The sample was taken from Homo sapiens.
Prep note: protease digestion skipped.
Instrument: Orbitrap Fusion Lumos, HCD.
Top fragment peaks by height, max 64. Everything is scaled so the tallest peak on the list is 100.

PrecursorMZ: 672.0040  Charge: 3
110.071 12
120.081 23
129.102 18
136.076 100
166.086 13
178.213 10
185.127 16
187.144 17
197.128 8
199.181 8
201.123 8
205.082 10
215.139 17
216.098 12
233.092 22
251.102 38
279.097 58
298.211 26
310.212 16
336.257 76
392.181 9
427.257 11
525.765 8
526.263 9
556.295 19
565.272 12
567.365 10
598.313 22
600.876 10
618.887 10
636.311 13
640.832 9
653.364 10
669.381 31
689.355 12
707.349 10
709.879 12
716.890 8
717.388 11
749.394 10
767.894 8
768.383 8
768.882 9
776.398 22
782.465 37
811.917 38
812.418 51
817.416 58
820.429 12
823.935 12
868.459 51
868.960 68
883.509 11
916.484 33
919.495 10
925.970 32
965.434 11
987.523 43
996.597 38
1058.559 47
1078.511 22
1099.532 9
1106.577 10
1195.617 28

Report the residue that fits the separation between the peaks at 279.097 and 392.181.
Gap: 113.084 | Match: leucine or isoleucine (L/I) | Residue mass: 113.084

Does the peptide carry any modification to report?
Nope.

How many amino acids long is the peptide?
Number of residues: 20.

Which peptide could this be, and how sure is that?
1) YDLADQLHAAVGASRAAVDA	0.99

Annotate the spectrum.
imm(H) 110.07
imm(Y) 136.08
int(LA) 185.13
y2 205.08
int(GAS) 216.10
a2 251.10
b2 279.10
b3 392.18
y13++ 598.31
y7 689.36
y15-H2O++ 709.88
y16++ 776.40
y17++ 811.92
y17++ iso1 812.42
y9 817.42
y18++ 868.46
y18++ iso1 868.96
y10 916.48
y19++ 925.97
y11 987.52
y12 1058.56
y13 1195.62

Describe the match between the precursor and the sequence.
With a calculated m/z of 672.0045, the error comes to -0.7 ppm.

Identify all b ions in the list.
b2 and b3.